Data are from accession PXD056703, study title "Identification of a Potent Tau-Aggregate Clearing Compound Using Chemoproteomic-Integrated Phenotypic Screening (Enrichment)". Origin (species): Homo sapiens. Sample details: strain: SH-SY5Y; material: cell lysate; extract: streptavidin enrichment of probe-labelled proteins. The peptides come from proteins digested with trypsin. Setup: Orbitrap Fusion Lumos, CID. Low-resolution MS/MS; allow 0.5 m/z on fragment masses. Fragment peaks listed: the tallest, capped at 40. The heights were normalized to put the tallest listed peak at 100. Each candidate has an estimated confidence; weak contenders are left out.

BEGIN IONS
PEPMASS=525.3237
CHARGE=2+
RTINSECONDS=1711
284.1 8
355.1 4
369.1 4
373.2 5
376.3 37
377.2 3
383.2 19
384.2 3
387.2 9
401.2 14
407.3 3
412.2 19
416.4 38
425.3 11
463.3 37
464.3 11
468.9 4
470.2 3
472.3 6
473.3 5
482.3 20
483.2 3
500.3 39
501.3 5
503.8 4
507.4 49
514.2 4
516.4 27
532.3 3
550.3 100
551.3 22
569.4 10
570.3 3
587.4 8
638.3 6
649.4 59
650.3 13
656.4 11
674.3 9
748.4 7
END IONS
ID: ISTVVSSK(tmt)
ID confidence: near certain
Other contenders: -
Modified residues: a TMT 6/10/11-plex tag on K8
Molecular formula: C43[13C]4H85N10[15N]O15
Monoisotopic mass: 1048.6331 Da
Mass error: -0.3 ppm
Protein's organism: Homo sapiens
Observed mass: 1048.633 Da
Matched peaks: 550.3 is y3, 649.4 is y4, 500.3 is b5, 463.3 is y2, 376.3 is y1, 516.4 is parent-H2O++, 551.3 is y3 13C, 482.3 is b5-H2O, 383.2 is b4-H2O, 401.2 is b4, 650.3 is y4 13C, 464.3 is y2 13C, 425.3 is y6++, 656.4 is b7-H2O, 569.4 is b6-H2O, 674.3 is b7, 587.4 is b6, 284.1 is b3-H2O, 748.4 is y5, 472.3 is a5, 501.3 is b5 13C, 468.9 is y7++, 377.2 is y1 13C, 532.3 is y3-H2O, 384.2 is b4-H2O 13C, 570.3 is b6-H2O 13C, 483.2 is b5-H2O 13C